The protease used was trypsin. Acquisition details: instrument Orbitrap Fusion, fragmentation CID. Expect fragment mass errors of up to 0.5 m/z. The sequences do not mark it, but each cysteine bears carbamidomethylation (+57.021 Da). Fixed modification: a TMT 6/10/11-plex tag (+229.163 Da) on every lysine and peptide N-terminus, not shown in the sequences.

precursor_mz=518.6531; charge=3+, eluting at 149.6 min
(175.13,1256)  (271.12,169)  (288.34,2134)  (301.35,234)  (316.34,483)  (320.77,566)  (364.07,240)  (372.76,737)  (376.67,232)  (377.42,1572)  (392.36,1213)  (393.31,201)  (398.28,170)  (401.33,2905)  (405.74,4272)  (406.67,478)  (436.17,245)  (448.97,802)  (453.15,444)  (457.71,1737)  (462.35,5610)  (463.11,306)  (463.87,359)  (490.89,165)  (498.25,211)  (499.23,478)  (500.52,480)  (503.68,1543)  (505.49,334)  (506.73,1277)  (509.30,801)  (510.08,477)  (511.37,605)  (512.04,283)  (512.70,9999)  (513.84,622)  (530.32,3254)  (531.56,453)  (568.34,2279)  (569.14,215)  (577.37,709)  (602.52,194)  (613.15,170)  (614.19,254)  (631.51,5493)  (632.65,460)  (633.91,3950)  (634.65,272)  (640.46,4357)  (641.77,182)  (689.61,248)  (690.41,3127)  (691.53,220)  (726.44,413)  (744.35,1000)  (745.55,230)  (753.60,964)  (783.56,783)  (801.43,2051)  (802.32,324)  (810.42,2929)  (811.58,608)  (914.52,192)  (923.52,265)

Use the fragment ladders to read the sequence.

In neutral form, the 3+ precursor at m/z 518.6531 has a mass of 1552.937 Da.

y series, reading in from the C-terminus, initial value water plus a proton (19.018):
y1 175.13: +156.11 = R
y2 288.34: +113.21 = L/I
y3 401.33: +112.99 = L/I
y4 530.32: +128.99 = E
y5 631.51: +101.19 = T
y6 744.35: +112.84 = L/I
y7 801.43: +57.08 = G
y8 914.52: +113.09 = L/I
Last y ion to whole peptide (MH+): 639.42 = a gap, left open

Starting from a proton (1.007), the b series reads from the N-terminus:
b1 301.35: +300.34 = A with the terminal +229.16
b2 398.28: +96.93 = P
b3 511.37: +113.09 = L/I
b4 640.46: +129.09 = E
b5 753.60: +113.14 = L/I
b6 810.42: +56.82 = G
b7 923.52: +113.10 = L/I

Matched to APLELGLTELLR, 1552.939 Da calc. The mass differences alone cannot distinguish L from I.

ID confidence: very strong
Peak labels: y1 175.13; y2 288.34; y3 401.33; y4 530.32; y5 631.51; y6 744.35; y6++ 372.76; y7 801.43; y8 914.52; y8++ 457.71; b1 301.35; b2 398.28; b3 511.37; b4 640.46; b5 753.60; b5++ 377.42; b6 810.42; b6++ 405.74; b7 923.52; b7++ 462.35; b9++ 577.37; b10++ 633.91; b11++ 690.41; y7-H2O++ 392.36; y8-H2O++ 448.97; b9-H2O++ 568.34; y5 13C 632.65; y7 13C 802.32; b6 13C 811.58